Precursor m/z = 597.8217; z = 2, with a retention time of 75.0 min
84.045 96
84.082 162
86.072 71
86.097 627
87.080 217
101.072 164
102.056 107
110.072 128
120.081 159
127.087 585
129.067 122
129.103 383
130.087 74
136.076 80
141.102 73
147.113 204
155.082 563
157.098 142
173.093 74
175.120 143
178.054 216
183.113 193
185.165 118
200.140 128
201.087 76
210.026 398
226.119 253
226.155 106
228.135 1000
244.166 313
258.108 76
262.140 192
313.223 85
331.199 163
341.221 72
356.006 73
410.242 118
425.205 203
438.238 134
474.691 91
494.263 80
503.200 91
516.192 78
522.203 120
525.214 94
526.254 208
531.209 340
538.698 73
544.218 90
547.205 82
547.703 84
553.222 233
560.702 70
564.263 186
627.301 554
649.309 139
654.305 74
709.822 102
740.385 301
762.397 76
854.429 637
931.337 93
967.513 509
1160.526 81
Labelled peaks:
84.082	immonium K-NH3
86.097	immonium L/I
101.072	a2
129.067	b2
129.103	y1-H2O
130.087	y1-NH3
136.076	immonium Y
147.113	y1
157.098	internal GV
200.140	a3
228.135	b3
262.140	y2
313.223	a4
341.221	b4
425.205	y3
438.238	b5-NH3
526.254	y4
627.301	y5
740.385	y6
854.429	y7
967.513	y8
Best candidate: AGVLNITTYDK
ID confidence: 0.99
Other contenders: none found
Calculated mass: 1193.6292 Da
Precursor mass error: -0.3 ppm
Backbone bonds with an ion: 9 of 10
Cleavage: one end was not made by the enzyme
Order taken from the database: A1-G2

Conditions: Digestion was done with trypsin. Instrument | Q Exactive.